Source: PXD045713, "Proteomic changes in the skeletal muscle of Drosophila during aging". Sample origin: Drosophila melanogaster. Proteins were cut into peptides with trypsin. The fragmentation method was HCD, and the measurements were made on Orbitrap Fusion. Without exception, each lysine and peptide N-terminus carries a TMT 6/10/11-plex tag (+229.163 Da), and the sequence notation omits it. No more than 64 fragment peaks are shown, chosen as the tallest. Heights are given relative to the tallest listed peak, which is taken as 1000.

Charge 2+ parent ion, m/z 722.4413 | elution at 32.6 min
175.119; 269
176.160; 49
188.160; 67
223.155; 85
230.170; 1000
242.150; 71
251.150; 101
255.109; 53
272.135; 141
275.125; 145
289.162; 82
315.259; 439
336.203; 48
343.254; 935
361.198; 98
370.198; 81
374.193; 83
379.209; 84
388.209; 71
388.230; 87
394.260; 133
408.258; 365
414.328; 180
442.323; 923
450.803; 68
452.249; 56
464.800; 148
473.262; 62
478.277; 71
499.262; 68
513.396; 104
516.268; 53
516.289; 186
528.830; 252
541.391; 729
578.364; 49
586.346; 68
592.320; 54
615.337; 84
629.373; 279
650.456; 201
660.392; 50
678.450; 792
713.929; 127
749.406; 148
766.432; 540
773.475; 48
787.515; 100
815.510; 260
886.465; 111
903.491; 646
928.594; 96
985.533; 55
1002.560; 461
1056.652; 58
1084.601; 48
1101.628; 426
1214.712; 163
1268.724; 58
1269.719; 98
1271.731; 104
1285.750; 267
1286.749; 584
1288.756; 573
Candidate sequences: {"LVVHHIQVNR": "99%"}
Calculated monoisotopic mass: 1442.8673 Da; Precursor mass error: +0.5 ppm; Bonds covered: 9 of 9; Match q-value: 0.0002; Organism: Drosophila melanogaster; Neutral mass: 1442.868 Da
Peak annotations: 230.170 is cleaved tag, 343.254 is b1, 442.323 is b2, 678.450 is b4, 541.391 is b3, 903.491 is y7, 766.432 is y6, 1002.560 is y8, 315.259 is a1, 1101.628 is y9, 408.258 is b5++, 629.373 is y5, 175.119 is y1, 815.510 is b5, 528.830 is b7++, 650.456 is a4, 516.289 is y4, 414.328 is a2, 749.406 is y6-NH3, 464.800 is b6++, 275.125 is internal HH, 272.135 is y2-NH3, 713.929 is precursor-NH3++, 886.465 is y7-NH3, 513.396 is a3, 251.150 is internal HI, 787.515 is a5, 928.594 is b6, 388.230 is y3, 223.155 is internal HI-CO, 379.209 is internal HIQ, 374.193 is internal VHH, 289.162 is y2, 478.277 is internal HIQV, 388.209 is internal HHI, 242.150 is internal IQ, 499.262 is y4-NH3, 473.262 is internal VVHH, 1056.652 is b7, 452.249 is y7++, 985.533 is y8-NH3, 516.268 is internal HHIQ, 578.364 is b8++, 336.203 is internal VVH, 1084.601 is y9-NH3